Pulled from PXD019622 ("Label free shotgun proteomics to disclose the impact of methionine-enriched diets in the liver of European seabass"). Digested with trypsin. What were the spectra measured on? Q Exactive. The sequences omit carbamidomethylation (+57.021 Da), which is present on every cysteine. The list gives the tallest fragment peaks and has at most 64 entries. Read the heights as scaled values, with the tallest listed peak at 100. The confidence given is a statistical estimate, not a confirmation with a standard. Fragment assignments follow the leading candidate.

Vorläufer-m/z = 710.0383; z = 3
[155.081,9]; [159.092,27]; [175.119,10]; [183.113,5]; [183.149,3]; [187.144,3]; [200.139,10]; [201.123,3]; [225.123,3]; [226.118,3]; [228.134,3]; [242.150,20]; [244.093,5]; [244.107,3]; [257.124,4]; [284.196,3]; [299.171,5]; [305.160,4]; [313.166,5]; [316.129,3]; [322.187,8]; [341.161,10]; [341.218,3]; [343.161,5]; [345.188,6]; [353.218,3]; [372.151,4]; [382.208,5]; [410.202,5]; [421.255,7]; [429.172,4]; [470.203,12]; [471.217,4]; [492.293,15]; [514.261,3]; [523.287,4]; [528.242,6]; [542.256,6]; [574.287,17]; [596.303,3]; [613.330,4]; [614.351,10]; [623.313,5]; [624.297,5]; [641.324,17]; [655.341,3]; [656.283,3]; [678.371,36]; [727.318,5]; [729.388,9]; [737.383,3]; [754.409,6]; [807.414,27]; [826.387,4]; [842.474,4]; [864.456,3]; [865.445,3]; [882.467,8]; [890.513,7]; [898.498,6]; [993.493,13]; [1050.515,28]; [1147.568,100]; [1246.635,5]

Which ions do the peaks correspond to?
y1 +R 175.12, y2 +F 322.19, y3 +V 421.26, y4 +A 492.29, y5 +W 678.37, y6 +E 807.41, y7 +W 993.49, y8 +G 1050.52, y9 +P 1147.57, y9^2 574.29, y10 +V 1246.64, b3 +VDQ 343.16, b4 +Q 471.22, b5 +G 528.24, b6 +I 641.32, b7 +L 754.41, b8 +Q 882.47, y2-17 305.16, b6-18 623.31, b6-17 624.30, b7-17 737.38, b8-18 864.46, b8-17 865.45, a6 613.33, internal PG 155.08, internal QV-28 200.14, internal QV 228.13, internal LQ 242.15, internal DQ 244.09, internal GW 244.11, internal QQ 257.12, internal GIL 284.20, internal QGI 299.17, internal WE 316.13, internal PGW 341.16, internal LQV 341.22, internal DQQ 372.15, internal QVPG 382.21, internal DQQG 429.17, internal PGWE 470.20, internal PGWEW 656.28, internal PGWEWA 727.32, imm(W) 159.09

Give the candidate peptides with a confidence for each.
VDQQGILQVPGWEWAVFR (confidence 99%)